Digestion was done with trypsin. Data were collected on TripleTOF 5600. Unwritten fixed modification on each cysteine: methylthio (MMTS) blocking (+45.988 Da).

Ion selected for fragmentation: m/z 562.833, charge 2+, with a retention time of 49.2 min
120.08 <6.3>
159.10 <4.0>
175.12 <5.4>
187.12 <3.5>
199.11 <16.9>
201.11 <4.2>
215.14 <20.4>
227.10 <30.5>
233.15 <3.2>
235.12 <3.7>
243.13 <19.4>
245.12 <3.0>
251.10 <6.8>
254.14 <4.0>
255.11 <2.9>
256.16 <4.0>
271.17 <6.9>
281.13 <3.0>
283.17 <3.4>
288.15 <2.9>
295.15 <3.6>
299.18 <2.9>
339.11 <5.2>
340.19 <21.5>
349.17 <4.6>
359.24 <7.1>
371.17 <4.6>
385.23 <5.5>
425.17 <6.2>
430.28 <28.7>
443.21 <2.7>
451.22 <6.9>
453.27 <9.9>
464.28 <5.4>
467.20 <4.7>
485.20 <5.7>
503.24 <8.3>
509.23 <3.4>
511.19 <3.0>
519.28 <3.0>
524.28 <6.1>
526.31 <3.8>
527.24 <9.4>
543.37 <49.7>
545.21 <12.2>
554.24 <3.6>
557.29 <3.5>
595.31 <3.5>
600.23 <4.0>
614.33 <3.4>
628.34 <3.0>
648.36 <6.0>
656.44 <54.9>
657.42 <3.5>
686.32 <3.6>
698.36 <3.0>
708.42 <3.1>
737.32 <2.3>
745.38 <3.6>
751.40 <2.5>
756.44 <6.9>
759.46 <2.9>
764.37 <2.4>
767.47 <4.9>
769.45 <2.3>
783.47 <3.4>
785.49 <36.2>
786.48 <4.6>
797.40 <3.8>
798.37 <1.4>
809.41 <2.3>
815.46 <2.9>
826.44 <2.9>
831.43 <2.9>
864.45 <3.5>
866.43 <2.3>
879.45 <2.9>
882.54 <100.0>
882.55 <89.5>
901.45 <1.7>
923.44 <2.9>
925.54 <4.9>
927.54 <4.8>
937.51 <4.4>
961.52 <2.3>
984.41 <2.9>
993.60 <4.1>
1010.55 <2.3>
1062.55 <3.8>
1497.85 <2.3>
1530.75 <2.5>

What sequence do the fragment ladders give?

Precursor m/z = 562.833, charge = 2+, neutral mass = 1123.651 Da.

Reading the y ions from the C-terminus, with water plus a proton (19.018) as the start:
y1 175.12: +156.10 = R
y3 359.24: +184.12 = a gap that fits A + L/I (order open)
y4 430.28: +71.04 = A
y5 543.37: +113.09 = L/I
y6 656.44: +113.07 = L/I
y7 785.49: +129.05 = E
y8 882.54: +97.05 = P
From: last y ion; to: whole peptide (MH+); difference: 242.12 = a gap that fits E + L/I, or K + N, or N + Q (order open)

In the b series, reading runs from the N-terminus and begins at a proton (1.007):
b2 243.13: +242.12 = a gap that fits E + L/I, or K + N (order open)
b3 340.19: +97.06 = P

The steps fix (242.12 Da)PELLA(184.12 Da)R, where a mass stands for residues that they leave open. L is written for L/I.

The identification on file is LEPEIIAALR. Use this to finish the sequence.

242.12 Da is LE, whose residues add up to 242.127.
184.12 Da is AL, whose residues add up to 184.121.
The whole peptide comes to 1123.660 Da, against 1123.651 measured.

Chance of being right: 0.99
Identified fragments:
175.12 y_1
359.24 y_3
430.28 y_4
543.37 y_5
656.44 y_6
785.49 y_7
882.54 y_8
243.13 b_2
340.19 b_3
271.17 y_2-NH3
767.47 y_7-H2O
451.22 b_4-H2O
215.14 a_2
199.11 int(EP-CO)
227.10 int(EP)